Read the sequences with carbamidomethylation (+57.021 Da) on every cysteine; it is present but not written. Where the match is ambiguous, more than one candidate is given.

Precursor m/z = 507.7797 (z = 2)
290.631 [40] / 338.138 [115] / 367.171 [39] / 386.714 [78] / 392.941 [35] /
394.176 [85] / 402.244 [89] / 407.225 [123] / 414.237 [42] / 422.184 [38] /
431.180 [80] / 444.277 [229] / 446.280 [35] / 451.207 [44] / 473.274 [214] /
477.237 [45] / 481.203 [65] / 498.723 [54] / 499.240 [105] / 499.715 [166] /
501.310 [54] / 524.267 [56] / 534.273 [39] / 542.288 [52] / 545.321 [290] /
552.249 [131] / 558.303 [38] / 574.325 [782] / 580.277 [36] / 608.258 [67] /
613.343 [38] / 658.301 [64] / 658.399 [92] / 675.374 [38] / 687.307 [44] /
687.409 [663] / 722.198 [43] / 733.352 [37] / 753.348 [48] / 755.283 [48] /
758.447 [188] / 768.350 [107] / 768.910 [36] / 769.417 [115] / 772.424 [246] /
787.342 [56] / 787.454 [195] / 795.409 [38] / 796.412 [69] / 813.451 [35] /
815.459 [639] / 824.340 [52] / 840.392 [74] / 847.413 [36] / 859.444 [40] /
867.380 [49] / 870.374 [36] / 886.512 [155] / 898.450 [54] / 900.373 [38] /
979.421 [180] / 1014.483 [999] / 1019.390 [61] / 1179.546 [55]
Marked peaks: y(3) +LNR at 402.244, y(4) +A at 473.274, y(5) +T at 574.325, y(6) +I at 687.409, y(7) +A at 758.447, y(8) +G at 815.459, y(9) +A at 886.512, b(7) at 542.288
Best hit: GAAGAITALNR
Posterior probability: 0.99
Modified residues: none
Monoisotopic mass: 1013.5618 Da
Bonds covered: 7 of 10
Source protein: Protein CFT1 (PDIGIT_LOCUS2140, A0A9W4U480)
Location: 544-554
Residues whose order the peaks leave open: G1-A2, L9-R11

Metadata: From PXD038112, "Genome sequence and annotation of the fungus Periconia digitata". The sample comes from Periconia digitata. The sample: strain: Y3 (CNCM I-4278); material: mycelium. For digestion, trypsin was used. The measurements were made on timsTOF Pro.